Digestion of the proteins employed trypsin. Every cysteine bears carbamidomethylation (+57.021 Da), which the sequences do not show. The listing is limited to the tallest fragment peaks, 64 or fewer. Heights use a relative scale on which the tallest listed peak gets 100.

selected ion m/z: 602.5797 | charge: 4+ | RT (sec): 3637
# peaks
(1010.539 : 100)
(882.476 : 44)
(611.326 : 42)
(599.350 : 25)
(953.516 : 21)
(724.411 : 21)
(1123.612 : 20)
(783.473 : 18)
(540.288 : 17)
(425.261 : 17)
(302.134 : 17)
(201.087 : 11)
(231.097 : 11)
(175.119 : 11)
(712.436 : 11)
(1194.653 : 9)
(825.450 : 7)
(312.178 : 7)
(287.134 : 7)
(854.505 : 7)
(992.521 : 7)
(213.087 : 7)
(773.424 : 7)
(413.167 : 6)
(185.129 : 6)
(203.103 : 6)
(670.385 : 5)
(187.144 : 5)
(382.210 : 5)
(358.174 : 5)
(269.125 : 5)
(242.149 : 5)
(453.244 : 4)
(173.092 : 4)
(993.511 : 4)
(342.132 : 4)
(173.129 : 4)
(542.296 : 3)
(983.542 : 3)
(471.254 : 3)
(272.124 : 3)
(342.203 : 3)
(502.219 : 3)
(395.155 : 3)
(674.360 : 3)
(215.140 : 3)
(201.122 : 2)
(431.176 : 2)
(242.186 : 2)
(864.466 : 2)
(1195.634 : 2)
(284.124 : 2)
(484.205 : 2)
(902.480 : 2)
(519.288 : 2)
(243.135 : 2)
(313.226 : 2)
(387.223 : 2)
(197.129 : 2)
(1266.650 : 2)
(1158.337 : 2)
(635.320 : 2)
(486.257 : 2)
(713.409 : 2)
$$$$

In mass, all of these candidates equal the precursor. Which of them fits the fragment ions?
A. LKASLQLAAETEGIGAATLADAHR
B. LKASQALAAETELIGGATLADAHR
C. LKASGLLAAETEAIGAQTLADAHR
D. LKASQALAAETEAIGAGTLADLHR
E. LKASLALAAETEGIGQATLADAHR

Choice D, LKASQALAAETEAIGAGTLADLHR.

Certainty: almost certain
Annotation:
  173.092 internal AE-CO
  175.119 y1
  185.129 internal AL
  187.144 internal TL-CO
  197.129 internal TL-H2O
  201.087 internal AE
  203.103 internal ET-CO
  213.087 internal ET-H2O
  215.140 internal TL
  231.097 internal ET
  242.149 internal AIG
  242.186 b2
  269.125 internal ASQ-H2O
  272.124 internal AAE
  284.124 internal AET-H2O
  287.134 internal ASQ
  302.134 internal AET
  312.178 y2
  313.226 b3
  358.174 internal ASQA
  425.261 y3
  431.176 internal AETE
  540.288 y4
  599.350 b6
  611.326 y5
  712.436 b7
  724.411 y6
  783.473 b8
  825.450 y7
  854.505 b9
  864.466 y8-H2O
  882.476 y8
  953.516 y9
  983.542 b10
  992.521 y10-H2O
  993.511 y10-NH3
  1010.539 y10
  1123.612 y11
  1194.653 y12
  1195.634 b12-H2O